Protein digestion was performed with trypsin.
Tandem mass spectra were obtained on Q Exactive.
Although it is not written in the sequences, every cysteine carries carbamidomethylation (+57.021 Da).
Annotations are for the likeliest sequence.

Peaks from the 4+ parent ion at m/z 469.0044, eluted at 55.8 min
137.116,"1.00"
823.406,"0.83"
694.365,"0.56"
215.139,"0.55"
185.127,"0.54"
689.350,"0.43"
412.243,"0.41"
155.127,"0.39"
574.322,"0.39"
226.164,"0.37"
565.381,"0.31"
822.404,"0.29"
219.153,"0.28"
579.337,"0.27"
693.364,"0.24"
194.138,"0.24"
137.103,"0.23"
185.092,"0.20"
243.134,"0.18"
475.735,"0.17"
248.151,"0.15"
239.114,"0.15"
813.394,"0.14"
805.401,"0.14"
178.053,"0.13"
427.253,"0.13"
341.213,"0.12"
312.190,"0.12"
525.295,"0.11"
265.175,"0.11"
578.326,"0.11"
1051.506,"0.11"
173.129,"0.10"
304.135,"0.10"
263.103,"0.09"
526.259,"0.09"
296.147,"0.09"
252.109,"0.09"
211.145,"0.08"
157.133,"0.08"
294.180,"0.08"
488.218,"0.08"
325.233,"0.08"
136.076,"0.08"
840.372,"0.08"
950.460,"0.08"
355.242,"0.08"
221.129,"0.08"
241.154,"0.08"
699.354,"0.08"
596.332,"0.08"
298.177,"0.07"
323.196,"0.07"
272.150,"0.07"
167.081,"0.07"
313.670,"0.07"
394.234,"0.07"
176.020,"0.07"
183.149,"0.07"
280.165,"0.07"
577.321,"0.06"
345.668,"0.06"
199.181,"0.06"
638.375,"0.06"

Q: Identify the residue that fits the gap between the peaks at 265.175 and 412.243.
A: The two peaks differ by 147.068; this matches phenylalanine (F), residue mass 147.068.

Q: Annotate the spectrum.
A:
ion	m/z
y1 +K[Label:13C(6)15N(2)]	155.127
y2 +A	226.164
y3 +V	325.233
y6 +ENM	699.354
y7 +N	813.394
y8 +H	950.460
y8^2	475.735
y9 +T	1051.506
y9^2	526.259
b3 +AGK[Label:13C(6)15N(2)]	265.175
b4 +F	412.243
b6 +PS	596.332
y1-H2O	137.116
b3-NH3	248.151
b4-H2O	394.234
internal PSL-H2O	280.165
internal PSL	298.177

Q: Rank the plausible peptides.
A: AGK[Label:13C(6)15N(2)]FPSLLTHNENMVAK[Label:13C(6)15N(2)] - 0.99

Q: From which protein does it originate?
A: Large ribosomal subunit protein uL1 (RPL10A, P62906), residues 131 to 147.

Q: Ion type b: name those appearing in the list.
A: b3, b4 and b6.

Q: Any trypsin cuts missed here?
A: No missed sites.

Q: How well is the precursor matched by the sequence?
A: -0.7 ppm, based on a calculated m/z of 469.0047.